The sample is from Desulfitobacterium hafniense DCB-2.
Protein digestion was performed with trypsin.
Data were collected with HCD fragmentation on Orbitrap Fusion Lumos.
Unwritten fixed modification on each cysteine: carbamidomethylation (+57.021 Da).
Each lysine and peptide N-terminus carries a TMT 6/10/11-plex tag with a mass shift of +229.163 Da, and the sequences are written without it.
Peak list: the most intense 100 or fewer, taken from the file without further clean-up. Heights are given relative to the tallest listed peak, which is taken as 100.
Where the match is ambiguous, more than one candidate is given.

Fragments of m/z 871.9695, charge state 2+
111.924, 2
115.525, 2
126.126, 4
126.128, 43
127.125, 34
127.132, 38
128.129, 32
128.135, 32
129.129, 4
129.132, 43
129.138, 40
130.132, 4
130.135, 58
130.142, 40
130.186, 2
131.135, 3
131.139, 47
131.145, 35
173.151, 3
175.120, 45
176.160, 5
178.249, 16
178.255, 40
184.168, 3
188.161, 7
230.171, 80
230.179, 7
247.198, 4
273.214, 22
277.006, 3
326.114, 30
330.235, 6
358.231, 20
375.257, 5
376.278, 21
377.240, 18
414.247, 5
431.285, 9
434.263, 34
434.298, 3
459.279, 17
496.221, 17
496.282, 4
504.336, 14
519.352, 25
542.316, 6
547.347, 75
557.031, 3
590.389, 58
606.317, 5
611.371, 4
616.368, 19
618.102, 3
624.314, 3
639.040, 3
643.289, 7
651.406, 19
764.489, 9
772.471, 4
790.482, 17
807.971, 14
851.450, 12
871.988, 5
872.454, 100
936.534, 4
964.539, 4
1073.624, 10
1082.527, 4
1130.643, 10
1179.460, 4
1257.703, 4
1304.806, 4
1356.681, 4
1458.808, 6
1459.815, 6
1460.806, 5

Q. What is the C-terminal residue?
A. K (lysine).

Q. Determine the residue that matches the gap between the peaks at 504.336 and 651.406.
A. A residue mass of 147.068, that of phenylalanine (F), matches the observed gap of 147.070.

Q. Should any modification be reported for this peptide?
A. Yes; oxidation on M3 and oxidation on M5.

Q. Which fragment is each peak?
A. 376.278 (y1); 504.336 (y2); 651.406 (y3); 764.489 (y4); 358.231 (b1); 459.279 (b2); 606.317 (b3); 1073.624 (y7-CH4SO); 542.316 (b3-CH4SO); 330.235 (a1); 431.285 (a2); 230.171 (tag ion); 126.126 (reporter ion); 126.128 (reporter ion); 127.125 (reporter ion); 127.132 (reporter ion); 128.129 (reporter ion); 128.135 (reporter ion); 129.129 (reporter ion); 129.132 (reporter ion); 129.138 (reporter ion); 130.132 (reporter ion); 130.135 (reporter ion); 130.142 (reporter ion); 131.135 (reporter ion); 131.139 (reporter ion); 131.145 (reporter ion)

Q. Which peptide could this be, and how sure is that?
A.
1. QTM[+15.9949]PM[+15.9949]EIFQK (very high, 99%)

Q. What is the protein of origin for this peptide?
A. Radical SAM domain protein (Dhaf_4173, B8FTT9), residues 53 to 62.

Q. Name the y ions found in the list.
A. y1, y2, y3 and y4.

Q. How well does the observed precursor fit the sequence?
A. The theoretical value, m/z 871.9647, yields a relative error of +5.5 ppm.

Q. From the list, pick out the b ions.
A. b1, b2 and b3.